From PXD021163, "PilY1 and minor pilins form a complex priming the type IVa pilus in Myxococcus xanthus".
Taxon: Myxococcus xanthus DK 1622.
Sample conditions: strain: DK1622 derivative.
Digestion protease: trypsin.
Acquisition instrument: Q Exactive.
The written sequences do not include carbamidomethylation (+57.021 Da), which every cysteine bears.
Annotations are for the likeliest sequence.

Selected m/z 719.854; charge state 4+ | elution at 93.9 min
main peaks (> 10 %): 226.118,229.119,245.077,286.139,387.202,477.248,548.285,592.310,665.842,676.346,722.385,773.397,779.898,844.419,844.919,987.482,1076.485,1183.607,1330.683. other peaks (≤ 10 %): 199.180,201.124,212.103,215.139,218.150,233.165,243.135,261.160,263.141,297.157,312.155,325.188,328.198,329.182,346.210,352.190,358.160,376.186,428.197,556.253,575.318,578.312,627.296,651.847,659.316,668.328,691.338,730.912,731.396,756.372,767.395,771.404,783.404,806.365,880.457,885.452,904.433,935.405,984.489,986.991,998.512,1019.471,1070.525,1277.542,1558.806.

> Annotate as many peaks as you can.
ion	m/z
y2	218.15
y3	346.21
y4	477.25
y5	548.29
y6	676.35
y7	773.40
y7++	387.20
y8	904.43
y9	1019.47
y10	1076.49
b5	575.32
b10	1070.53
b11	1183.61
b11++	592.31
b12	1330.68
b12++	665.84
b13++	722.39
b14++	779.90
b15++	844.42
b18++	986.99
y2-NH3	201.12
y3-H2O	328.20
y3-NH3	329.18
y6-NH3	659.32
y7-NH3	756.37
internal-TL	215.14
internal-PQ	226.12
internal-LD	229.12
internal-LF-CO	233.17
internal-EL	243.14
internal-DE	245.08
internal-LF	261.16
internal-IGD	286.14
internal-PQA	297.16
internal-LDE	358.16
internal-FLD	376.19
internal-MPQA	428.20
internal-PQAMQ	556.25
b15++ isotope	844.92

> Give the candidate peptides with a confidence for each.
1) GKFELAHEGTLFLDEIGDMPQAMQAK (very high, 99%)

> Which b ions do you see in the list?
b5, b10, b11, b12, b13, b14, b15 and b18.

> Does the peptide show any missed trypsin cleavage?
1 found, after K2.

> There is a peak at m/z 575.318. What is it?
The peak at m/z 575.318 belongs to b5, i.e. the first 5 residues (GKFEL), charge 1+.

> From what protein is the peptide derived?
Sigma-54 dependent DNA-binding reponse regulator CrdA (crdA, Q1D217), residues 225 to 250.